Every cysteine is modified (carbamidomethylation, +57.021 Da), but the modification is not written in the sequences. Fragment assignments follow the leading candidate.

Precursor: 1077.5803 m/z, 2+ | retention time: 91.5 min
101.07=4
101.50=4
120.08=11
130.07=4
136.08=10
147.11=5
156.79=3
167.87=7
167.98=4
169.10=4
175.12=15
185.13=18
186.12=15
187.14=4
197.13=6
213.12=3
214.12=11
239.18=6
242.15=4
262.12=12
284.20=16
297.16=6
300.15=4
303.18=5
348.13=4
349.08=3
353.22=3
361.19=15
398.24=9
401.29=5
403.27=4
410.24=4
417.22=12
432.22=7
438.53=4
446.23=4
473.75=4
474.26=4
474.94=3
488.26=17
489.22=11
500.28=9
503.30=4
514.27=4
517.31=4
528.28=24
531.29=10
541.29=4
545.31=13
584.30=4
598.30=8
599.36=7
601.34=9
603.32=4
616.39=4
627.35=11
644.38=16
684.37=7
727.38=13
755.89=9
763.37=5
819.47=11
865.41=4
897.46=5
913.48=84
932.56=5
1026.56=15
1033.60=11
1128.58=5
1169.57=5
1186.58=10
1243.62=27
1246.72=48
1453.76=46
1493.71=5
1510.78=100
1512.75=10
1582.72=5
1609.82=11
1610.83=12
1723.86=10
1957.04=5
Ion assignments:
1510.78,y14
913.48,y8
1453.76,y13
1243.62,y11
528.28,b5-NH3
185.13,b2
488.26,y4
284.20,b3
644.38,b6
361.19,internal-VFN
186.12,internal-NV-CO
175.12,y1
1026.56,y9
545.31,b5
727.38,y13^2
262.12,internal-FN
417.22,y3
120.08,imm F
214.12,internal-NV
627.35,b6-NH3
1186.58,y10
601.34,y5
755.89,y14^2
432.22,internal-AVFN
684.37,b7-NH3
1128.58,b11
303.18,y2
1169.57,y10-NH3
242.15,internal-QL
101.07,imm Q
517.31,a5
Candidates, best first: {"IAVFNVGPLGCIPSQLANQR": 0.99}
Precursor mass error: +2.1 ppm
Share of listed intensity explained: 62%
Neutral mass: 2153.146 Da

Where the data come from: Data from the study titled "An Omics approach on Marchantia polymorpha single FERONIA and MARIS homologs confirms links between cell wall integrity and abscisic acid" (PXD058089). Species of origin: Marchantia polymorpha. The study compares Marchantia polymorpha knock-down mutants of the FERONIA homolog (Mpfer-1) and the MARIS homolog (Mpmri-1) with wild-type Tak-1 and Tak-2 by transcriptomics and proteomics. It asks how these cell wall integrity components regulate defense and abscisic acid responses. Sample details: run type: fraction series; material: thallus with rhizoids; pooled conditions: Tak-1, Tak-2, Mpfer-1, Mpmri-1; extract: strong cation exchange fractionation; fraction: SCX fraction 8. The protein sample was treated with trypsin for digestion. The peptide ions were fragmented by HCD; the mass spectrometer was Q Exactive Plus.